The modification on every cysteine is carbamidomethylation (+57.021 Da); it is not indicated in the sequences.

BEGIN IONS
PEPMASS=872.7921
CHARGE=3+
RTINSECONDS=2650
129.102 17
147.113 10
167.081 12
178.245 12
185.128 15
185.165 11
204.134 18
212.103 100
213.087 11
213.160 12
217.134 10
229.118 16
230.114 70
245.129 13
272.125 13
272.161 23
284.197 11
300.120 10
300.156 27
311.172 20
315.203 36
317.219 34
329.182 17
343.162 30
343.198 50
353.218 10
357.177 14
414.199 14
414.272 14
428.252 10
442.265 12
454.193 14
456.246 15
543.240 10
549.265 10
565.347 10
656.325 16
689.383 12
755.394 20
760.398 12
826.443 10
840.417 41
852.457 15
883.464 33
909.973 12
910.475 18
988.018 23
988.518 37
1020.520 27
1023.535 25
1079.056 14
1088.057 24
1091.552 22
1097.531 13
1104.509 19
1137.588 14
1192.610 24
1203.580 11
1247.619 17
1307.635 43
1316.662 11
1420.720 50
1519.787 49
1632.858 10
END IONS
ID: ASALVEAGVDAIVIDTAHGHSEGVIGK
P(correct): 0.99
Lower-ranked matches: nothing close
Mods: none | Theoretical neutral mass: 2615.3555 Da | Intensity explained: 74% | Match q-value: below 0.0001 | Source protein: Inosine-5'-monophosphate dehydrogenase (guaB, A0A0S3ULB8) | Taxon: Prevotella intermedia | Neutral mass: 2615.354 Da
Assigned peaks:
129.102,y1-H2O
147.113,y1
185.128,int AL
185.165,int LV-CO
204.134,y2
212.103,b3-H2O
213.160,int LV
229.118,int VE
230.114,b3
272.125,int GVD
272.161,int SAL
284.197,int ALV
300.156,int VEA
315.203,a4
317.219,y3
343.162,int AGVD
343.198,b4
357.177,int VEAG
414.272,a5
442.265,b5
689.383,y7
760.398,y15++
826.443,y8
852.457,y17++
883.464,y9
909.973,y18++
910.475,y18++ isotope
988.018,y20++
988.518,y20++ isotope
1020.520,y10
1023.535,y21++
1079.056,y22-H2O++
1088.057,y22++
1091.552,y11
1137.588,y23++
1192.610,y12
1307.635,y13
1420.720,y14
1519.787,y15
1632.858,y16

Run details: Taxonomy: Prevotella intermedia ATCC 25611 = DSM 20706. Sample conditions: strain: ATCC 25611; medium: brain-heart infusion and tryptic soy broth with hemin, vitamin K and cysteine; time: 24 h growth. For digestion, trypsin was used. The peptides were measured on Orbitrap Fusion Lumos.